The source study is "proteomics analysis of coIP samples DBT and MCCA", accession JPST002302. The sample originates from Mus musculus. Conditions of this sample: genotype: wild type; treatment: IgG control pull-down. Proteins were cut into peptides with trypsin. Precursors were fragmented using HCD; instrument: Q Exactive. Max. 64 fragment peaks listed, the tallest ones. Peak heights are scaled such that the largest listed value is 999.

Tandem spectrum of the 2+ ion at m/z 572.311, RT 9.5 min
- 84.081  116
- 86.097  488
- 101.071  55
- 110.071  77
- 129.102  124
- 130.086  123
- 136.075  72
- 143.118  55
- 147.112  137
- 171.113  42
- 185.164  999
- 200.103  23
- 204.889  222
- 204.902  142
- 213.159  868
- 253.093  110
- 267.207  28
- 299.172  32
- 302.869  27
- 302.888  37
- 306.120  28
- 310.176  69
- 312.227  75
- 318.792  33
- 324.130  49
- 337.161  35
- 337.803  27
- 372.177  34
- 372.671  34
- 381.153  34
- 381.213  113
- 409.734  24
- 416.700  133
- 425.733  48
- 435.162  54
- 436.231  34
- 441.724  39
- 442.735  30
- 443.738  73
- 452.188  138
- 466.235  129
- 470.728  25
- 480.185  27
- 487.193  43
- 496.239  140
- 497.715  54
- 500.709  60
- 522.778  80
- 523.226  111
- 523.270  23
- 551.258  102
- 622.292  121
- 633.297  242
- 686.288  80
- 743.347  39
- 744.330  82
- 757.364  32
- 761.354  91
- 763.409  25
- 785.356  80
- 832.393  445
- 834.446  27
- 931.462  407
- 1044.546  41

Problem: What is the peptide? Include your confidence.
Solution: VLVAQHDAYK
Match confidence: 0.99

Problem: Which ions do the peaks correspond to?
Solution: imm. K-NH3 (84.081) | imm. L/I (86.097) | imm. Q (101.071) | imm. H (110.071) | y1-H2O (129.102) | y1-NH3 (130.086) | imm. Y (136.075) | internal VA-CO (143.118) | y1 (147.112) | internal VA (171.113) | a2 (185.164) | internal AQ (200.103) | b2 (213.159) | internal HD (253.093) | internal VAQ (299.172) | y2 (310.176) | b3 (312.227) | internal HDA (324.130) | internal AQH (337.161) | y6-H2O^2 (372.177) | y6-NH3^2 (372.671) | internal QHD (381.153) | y3 (381.213) | y7^2 (416.700) | internal VAQH (436.231) | internal AQHD (452.188) | y8^2 (466.235) | internal HDAY (487.193) | y4 (496.239) | y9^2 (522.778) | y5 (633.297) | y6-H2O (743.347) | y6-NH3 (744.330) | y6 (761.354) | b7 (763.409) | y7 (832.393) | b8 (834.446) | y8 (931.462) | y9 (1044.546)

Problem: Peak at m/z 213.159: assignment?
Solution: m/z 213.159 is identified as b2, representing the first 2 residues (VL), charge 1+.